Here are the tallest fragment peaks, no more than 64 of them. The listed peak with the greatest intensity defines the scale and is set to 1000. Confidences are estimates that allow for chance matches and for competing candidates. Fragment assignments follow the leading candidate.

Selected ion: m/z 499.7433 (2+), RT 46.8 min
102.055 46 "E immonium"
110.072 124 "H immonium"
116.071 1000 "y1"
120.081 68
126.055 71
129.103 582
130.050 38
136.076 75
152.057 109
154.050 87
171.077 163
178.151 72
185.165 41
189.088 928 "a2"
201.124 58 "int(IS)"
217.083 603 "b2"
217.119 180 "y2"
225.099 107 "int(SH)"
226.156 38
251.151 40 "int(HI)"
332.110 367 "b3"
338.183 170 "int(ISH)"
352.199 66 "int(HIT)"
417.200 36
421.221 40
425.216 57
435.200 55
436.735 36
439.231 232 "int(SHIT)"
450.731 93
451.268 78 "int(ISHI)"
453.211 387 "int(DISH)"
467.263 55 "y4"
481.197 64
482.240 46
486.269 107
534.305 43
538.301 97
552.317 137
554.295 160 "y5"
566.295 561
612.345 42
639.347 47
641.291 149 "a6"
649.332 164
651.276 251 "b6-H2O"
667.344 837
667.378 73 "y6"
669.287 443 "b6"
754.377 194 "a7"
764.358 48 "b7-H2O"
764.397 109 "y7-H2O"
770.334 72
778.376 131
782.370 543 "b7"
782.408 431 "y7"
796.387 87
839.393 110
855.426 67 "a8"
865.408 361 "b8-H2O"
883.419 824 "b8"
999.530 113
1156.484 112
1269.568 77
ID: SEDISHITP (very strong, 99%)
Modifications: none; Monoisotopic mass: 997.4716 Da; Error: +0.4 ppm; Share of listed intensity explained: 64%; Source protein: ADP-ribosylation factor-like protein 3 (ARL3, P36405); Protein positions: 39-47

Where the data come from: Species of origin: Homo sapiens. HLA class I complexes immunoprecipitated with W6/32 antibody, eluted with acetic acid, peptides separated on ProSwift RP-1S into two pooled fractions (even/odd), label-free, Orbitrap Fusion Lumos. Experimental condition: strain: HCT116; material: colon cancer cells. Prep note: protease digestion skipped. MS/MS acquired on Orbitrap Fusion Lumos.